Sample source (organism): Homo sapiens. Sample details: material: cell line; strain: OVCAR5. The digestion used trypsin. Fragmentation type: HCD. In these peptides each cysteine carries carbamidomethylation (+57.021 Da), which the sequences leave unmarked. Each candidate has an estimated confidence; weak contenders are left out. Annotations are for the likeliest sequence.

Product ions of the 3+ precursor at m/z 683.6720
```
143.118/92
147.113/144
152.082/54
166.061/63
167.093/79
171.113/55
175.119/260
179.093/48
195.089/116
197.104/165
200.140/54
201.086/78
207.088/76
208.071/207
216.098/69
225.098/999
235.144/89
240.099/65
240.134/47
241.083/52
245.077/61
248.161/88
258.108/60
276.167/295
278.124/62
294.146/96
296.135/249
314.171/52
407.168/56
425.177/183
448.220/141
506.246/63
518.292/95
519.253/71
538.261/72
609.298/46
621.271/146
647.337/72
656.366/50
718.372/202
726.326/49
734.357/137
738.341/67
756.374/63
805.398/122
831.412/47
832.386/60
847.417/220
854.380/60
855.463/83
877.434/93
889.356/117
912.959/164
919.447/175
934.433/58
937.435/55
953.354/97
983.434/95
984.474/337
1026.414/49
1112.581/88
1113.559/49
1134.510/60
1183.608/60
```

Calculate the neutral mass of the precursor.
From (m/z − 1.00728) × 3 we get 2047.994 Da.

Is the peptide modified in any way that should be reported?
No reportable modification.

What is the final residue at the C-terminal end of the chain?
Arginine (R).

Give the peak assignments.
b2 225.10
y8 984.47
y2 276.17
y1 175.12
b3 296.14
y7 847.42
y6 718.37
b4 425.18
a2 197.10
y16++ 912.96
y4 518.29
y15++ 877.43
y9 1112.58
internal AE 201.09
b2-H2O 207.09
b5 538.26
y5 647.34
b7 738.34
internal EQ-H2O 240.10
y13++ 756.37
b3-H2O 278.12
internal EQ 258.11
y10 1183.61
b4-H2O 407.17
b9 937.44
internal AK 200.14
internal AEI 314.17
b6 609.30

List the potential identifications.
1. SHAEIAEQAKHEAEIETR, 99%

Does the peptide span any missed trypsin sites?
1, namely after K10.

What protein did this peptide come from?
Helicase SRCAP (SRCAP, Q6ZRS2), residues 92 to 109.

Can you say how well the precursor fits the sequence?
m/z (calc) = 683.6714; error = +0.9 ppm.

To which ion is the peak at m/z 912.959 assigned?
The ion at m/z 912.959 is y16++, corresponding to the last 16 residues (AEIAEQAKHEAEIETR), charge 2+.